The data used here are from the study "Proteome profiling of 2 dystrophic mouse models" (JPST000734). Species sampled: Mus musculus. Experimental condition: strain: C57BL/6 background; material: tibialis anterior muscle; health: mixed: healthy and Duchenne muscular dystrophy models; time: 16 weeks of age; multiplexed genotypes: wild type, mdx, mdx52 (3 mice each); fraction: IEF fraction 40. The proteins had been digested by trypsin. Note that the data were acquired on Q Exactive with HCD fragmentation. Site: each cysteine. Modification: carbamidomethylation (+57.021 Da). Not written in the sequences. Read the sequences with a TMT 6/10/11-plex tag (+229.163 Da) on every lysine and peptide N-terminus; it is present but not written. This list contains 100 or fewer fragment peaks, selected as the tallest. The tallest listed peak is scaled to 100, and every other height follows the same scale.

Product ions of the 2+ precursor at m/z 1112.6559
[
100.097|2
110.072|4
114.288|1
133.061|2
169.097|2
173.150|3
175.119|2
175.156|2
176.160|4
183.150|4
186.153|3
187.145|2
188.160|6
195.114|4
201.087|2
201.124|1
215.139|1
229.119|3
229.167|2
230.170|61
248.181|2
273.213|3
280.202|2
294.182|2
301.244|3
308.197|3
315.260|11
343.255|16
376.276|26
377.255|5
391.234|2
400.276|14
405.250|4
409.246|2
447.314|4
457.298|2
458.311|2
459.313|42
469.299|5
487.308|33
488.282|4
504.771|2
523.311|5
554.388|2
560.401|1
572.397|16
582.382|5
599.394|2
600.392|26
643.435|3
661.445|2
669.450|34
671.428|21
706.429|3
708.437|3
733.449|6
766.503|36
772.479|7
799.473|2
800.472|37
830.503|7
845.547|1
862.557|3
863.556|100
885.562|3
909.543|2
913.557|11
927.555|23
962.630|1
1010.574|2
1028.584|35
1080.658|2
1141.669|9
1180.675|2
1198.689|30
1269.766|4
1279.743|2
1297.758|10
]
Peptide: LGSIAEIDLGVPPPIM[Oxidation]K
P(correct): 99%
PTMs: oxidation on M16 | Molecular formula: C96[13C]8H176N20[15N]2O28S | Mass error: +0.8 ppm | Share of listed intensity explained: 88% | Backbone bonds with an ion: 15 of 16 | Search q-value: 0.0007 | From protein: Serrate RNA effector molecule homolog (Srrt, Q99MR6) | Neutral mass: 2223.297 Da | Residues whose order the peaks leave open: P14-I15
Fragment annotation:
internal PP 195.114
internal AE 201.087
internal SI 201.124
internal ID 229.119
cleaved tag 230.170
internal VPP 294.182
internal PPI 308.197
a1 315.260
b1 343.255
y1 376.276
internal VPPP 391.234
b2 400.276
internal PPPI 405.250
a3 459.313
b3-H2O 469.299
b3 487.308
y2 523.311
a4 572.397
b4-H2O 582.382
b4 600.392
a5 643.435
y4-CH4SO 669.450
b5 671.428
y4 733.449
y5-CH4SO 766.503
a6 772.479
b6 800.472
y5 830.503
y6-CH4SO 863.556
a7 885.562
b7 913.557
y6 927.555
y7-CH4SO 962.630
b8-H2O 1010.574
b8 1028.584
precursor-CH4SO^2 1080.658
b9 1141.669
b10-H2O 1180.675
b10 1198.689
a11 1269.766
b11-H2O 1279.743
b11 1297.758